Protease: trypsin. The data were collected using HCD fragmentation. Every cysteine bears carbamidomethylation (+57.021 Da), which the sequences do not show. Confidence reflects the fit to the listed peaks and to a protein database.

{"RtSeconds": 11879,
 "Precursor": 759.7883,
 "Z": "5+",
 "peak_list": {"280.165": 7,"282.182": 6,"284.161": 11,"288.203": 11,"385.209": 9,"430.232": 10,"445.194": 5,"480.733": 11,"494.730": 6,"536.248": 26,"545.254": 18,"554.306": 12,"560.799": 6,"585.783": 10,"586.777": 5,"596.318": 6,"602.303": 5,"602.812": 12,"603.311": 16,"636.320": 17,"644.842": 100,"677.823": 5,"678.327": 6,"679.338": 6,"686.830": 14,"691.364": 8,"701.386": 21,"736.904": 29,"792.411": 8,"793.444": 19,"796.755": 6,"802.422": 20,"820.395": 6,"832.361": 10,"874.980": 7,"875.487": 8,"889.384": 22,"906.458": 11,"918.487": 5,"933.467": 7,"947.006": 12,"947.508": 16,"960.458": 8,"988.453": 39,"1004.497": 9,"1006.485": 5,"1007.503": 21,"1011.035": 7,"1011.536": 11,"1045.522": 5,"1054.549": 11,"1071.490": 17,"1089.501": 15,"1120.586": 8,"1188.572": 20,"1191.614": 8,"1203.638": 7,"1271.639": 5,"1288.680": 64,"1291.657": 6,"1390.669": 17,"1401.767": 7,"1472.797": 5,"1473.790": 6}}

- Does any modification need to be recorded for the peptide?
  No, none.

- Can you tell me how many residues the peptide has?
  The peptide is 36 residues long.

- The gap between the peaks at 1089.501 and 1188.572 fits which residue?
  Observed difference: 99.071. Matching residue: valine (V). Residue mass: 99.068.

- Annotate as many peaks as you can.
  288.203: y2; 554.306: y4; 691.364: y5; 792.411: y6; 906.458: y7; 1007.503: y8; 1120.586: y9; 560.799: y9 2+; 1191.614: y10; 596.318: y10 2+; 1288.680: y11; 644.842: y11 2+; 430.232: y11 3+; 1401.767: y12; 701.386: y12 2+; 1472.797: y13; 736.904: y13 2+; 793.444: y14 2+; 874.980: y15 2+; 918.487: y16 2+; 947.006: y17 2+; 1011.035: y19 2+; 1054.549: y20 2+; 802.422: y23 3+; 832.361: b7; 889.384: b8; 445.194: b8 2+; 988.453: b9; 494.730: b9 2+; 1089.501: b10; 545.254: b10 2+; 1188.572: b11; 1390.669: b13; 1271.639: y11-NH3; 1071.490: b10-H2O; 536.248: b10-H2O 2+; 585.783: b11-H2O 2+; 686.830: b13-H2O 2+; 960.458: a9; 282.182: int. ALP; 385.209: int. PSLS; 875.487: y15 2+ 13C; 947.508: y17 2+ 13C; 1011.536: y19 2+ 13C; 1473.790: y13 13C

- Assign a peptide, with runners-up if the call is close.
  SGLRCEEGVTVTTPSLSGAGSYLALPALTNTHHELR
Certainty: 99%

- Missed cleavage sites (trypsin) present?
  Missed sites: 1, after R4.

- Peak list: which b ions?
  b7, b8, b9, b10, b11 and b13.

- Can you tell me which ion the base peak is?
  The peak at m/z 644.842 is y11 2+: the last 11 residues (PALTNTHHELR), charge 2+.

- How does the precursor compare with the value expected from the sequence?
  m/z calculated: 759.7884. Resulting error: -0.2 ppm.